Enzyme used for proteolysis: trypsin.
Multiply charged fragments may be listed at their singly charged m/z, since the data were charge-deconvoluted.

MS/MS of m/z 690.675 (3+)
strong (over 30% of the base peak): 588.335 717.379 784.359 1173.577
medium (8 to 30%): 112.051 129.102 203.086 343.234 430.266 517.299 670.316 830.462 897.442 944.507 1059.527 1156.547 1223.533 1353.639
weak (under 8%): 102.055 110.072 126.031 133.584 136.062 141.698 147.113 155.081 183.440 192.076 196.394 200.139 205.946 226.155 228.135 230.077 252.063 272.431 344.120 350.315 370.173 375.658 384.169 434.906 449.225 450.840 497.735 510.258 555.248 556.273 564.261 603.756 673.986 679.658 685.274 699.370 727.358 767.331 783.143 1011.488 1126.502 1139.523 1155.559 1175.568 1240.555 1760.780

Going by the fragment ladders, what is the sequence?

Precursor record: m/z 690.675 | charge 3+ | neutral mass 2069.003 Da.

y ions read from the C-terminal end; the starting point is water plus a proton (19.018):
y1 147.113: +128.095 = K
y3 343.234: +196.121 = perhaps P + V (order unknown)
y4 430.266: +87.032 = S
y5 517.299: +87.033 = S
y6 588.335: +71.036 = A
y7 717.379: +129.044 = E
y8 830.462: +113.083 = L/I
y9 944.507: +114.045 = N
y10 1059.527: +115.020 = D
y11 1173.577: +114.050 = N
Intact peptide (MH+) less the final y ion: 896.43 = a stretch that the mass alone does not identify

From the N-terminus, the b series, with one proton (1.007) as its origin:
b2 226.155: +225.148 = perhaps K + P (order unknown)
b? 556.273: +330.118 = a stretch that the mass alone does not identify
b? 670.316: +114.043 = N
b? 784.359: +114.043 = N
b? 897.442: +113.083 = L/I
b? 1011.488: +114.046 = N
b? 1126.502: +115.014 = D
b? 1240.555: +114.053 = N
b? 1353.639: +113.084 = L/I

What the steps support is [225.148 Da][330.118 Da]NNLNDNLEASS[196.121 Da]K; they leave the rest open. Any L could be I.

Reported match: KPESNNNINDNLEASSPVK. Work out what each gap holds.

- KP: calculated 225.148, observed 225.148
- ESN: calculated 330.118, observed 330.118
- PV: calculated 196.121, observed 196.121
Total: 2069.003 Da calculated, 2069.003 Da from the precursor.

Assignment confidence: 0.99
Ions assigned:
147.113	y(1)
343.234	y(3)
430.266	y(4)
517.299	y(5)
588.335	y(6)
717.379	y(7)
830.462	y(8)
944.507	y(9)
1059.527	y(10)
1173.577	y(11)
226.155	b(2)
556.273	b(5)
670.316	b(6)
784.359	b(7)
897.442	b(8)
449.225	b(8)++
1011.488	b(9)
1126.502	b(10)
1240.555	b(11)
1353.639	b(12)
129.102	y(1)-H2O
699.370	y(7)-H2O
1155.559	y(11)-H2O
1156.547	y(11)-NH3
767.331	b(7)-NH3
384.169	b(7)-NH3++
497.735	b(9)-NH3++
555.248	b(10)-NH3++
1223.533	b(11)-NH3
200.139	NI-CO internal
228.135	NI internal
230.077	ND internal
344.120	NDN internal
102.055	immonium E